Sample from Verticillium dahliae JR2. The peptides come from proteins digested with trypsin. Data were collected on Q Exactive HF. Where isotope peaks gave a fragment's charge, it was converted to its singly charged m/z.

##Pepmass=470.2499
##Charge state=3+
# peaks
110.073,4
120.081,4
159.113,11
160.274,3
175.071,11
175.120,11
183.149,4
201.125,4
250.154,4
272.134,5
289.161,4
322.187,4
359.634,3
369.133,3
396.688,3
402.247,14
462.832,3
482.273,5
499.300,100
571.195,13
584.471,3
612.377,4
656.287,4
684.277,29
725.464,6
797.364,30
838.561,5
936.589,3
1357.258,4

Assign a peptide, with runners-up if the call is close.
DSC(cam)AHLLIPLNR
Conf.: secure

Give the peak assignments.
- immonium H, 110.07
- a2, 175.07
- y1, 175.12
- y4²⁺, 250.15
- y2-NH3, 272.13
- y2, 289.16
- internal AHL, 322.19
- internal C(cam)AH, 369.13
- y3, 402.25
- y4-NH3, 482.27
- y4, 499.30
- b5, 571.20
- y5, 612.38
- a6, 656.29
- b6, 684.28
- y6, 725.46
- b7, 797.36
- y7, 838.56

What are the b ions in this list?
b5, b6 and b7.

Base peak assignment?
The peak at m/z 499.300 is assigned to y4, which represents the last 4 residues (PLNR), charge 1+.

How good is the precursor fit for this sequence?
That is an error of -1.0 ppm, since the calculated m/z is 470.2504.

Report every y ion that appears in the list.
y1, y2, y3, y4, y5, y6 and y7.